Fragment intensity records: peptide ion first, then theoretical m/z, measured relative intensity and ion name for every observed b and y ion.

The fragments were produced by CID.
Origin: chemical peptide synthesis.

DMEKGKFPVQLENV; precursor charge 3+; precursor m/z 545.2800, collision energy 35
232.129	2 <y2+>
345.168	2 <b6++>
474.256	1 <y4+>
516.763	4 <b9++>
580.792	3 <b10++>
602.314	1 <y5+>
637.334	7 <b11++>
694.383	2 <y12++>
701.855	23 <b12++>
758.877	100 <b13++>
759.903	43 <y13++>

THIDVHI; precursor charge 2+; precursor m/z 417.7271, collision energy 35
132.102	5 <y1+>
234.116	1 <b4++>
239.114	60 <b2+>
242.132	2 <y4++>
269.161	25 <y2+>
283.650	1 <b5++>
298.674	1 <y5++>
352.198	100 <b3+>
367.203	64 <y6++>
368.229	63 <y3+>
467.225	52 <b4+>
483.256	17 <y4+>
566.293	16 <b5+>
596.340	77 <y5+>
703.352	13 <b6+>
733.399	2 <y6+>

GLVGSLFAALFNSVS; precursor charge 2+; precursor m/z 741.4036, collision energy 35
270.181	5 <b3+>
327.203	5 <b4+>
406.193	10 <y4+>
414.235	10 <b5+>
527.319	20 <b6+>
553.262	40 <y5+>
666.346	100 <y6+>
674.387	85 <b7+>
808.420	30 <y8+>
816.461	55 <b9+>
929.545	60 <b10+>
955.488	20 <y9+>
1068.572	10 <y10+>
1076.614	40 <b11+>
1190.657	10 <b12+>
1212.626	25 <y12+>
1277.689	20 <b13+>

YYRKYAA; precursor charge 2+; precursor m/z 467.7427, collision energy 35
161.092	8 <y2+>
324.155	4 <y3+>
327.134	4 <b2+>
386.211	7 <y6++>
387.700	32 <b5++>
423.219	100 <b6++>
452.250	2 <y4+>
483.235	5 <b3+>
608.352	15 <y5+>
611.330	24 <b4+>
771.415	5 <y6+>
774.393	17 <b5+>

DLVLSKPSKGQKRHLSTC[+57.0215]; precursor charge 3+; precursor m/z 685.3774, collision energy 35
229.118	10 <b2+>
280.096	2 <y2+>
328.187	10 <b3+>
441.271	2 <b4+>
528.303	2 <b5+>
543.777	4 <y9++>
607.825	2 <y10++>
617.271	3 <y5+>
641.380	6 <b12++>
651.341	2 <y11++>
656.398	4 <b6+>
699.867	24 <y12++>
719.430	3 <b13++>
763.915	19 <y13++>
773.372	4 <y6+>
787.960	4 <b14++>
807.431	74 <y14++>
844.502	12 <b15++>
863.973	100 <y15++>
888.018	8 <b16++>
901.467	2 <y7+>
913.507	37 <y16++>
938.542	8 <b17++>
968.578	2 <b9+>
1086.547	3 <y9+>